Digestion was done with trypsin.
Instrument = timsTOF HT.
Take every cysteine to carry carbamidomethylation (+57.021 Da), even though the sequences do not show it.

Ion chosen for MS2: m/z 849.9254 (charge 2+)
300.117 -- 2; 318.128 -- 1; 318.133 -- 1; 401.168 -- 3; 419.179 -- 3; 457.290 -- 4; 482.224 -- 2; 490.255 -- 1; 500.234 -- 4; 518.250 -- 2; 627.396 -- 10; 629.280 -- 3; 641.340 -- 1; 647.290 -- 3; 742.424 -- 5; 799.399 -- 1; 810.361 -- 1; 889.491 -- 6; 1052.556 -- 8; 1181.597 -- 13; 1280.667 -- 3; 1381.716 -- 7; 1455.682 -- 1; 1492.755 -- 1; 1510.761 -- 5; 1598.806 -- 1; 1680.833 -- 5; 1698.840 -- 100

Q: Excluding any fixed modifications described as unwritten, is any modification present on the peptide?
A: Yes, it is modified: deamidation on Q6.

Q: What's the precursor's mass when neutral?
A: Mass (neutral) 1697.836 Da, computed as (m/z − 1.00728) × 2.

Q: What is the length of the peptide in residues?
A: A total of 15 residues.

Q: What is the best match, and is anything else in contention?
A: TSETVQ(deam)YFDGLGRPK
Conf.: 0.99
Other contenders: none close

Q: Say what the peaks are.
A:
prec: 1698.840
y10: 1181.597
y6: 627.396
y9: 1052.556
y12: 1381.716
y8: 889.491
y13: 1510.761
y7: 742.424
b5-H2O: 500.234
y4: 457.290
y11: 1280.667
b4: 419.179
b6: 647.290
b4-H2O: 401.168
b6-H2O: 629.280
b5: 518.250
b3-H2O: 300.117
y13-H2O: 1492.755
y14 2+: 799.399
b3: 318.128
a5: 490.255
b7: 810.361
b13: 1455.682
int SET: 318.133

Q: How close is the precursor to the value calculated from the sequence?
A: m/z (calc) = 849.9203; error = +6.0 ppm.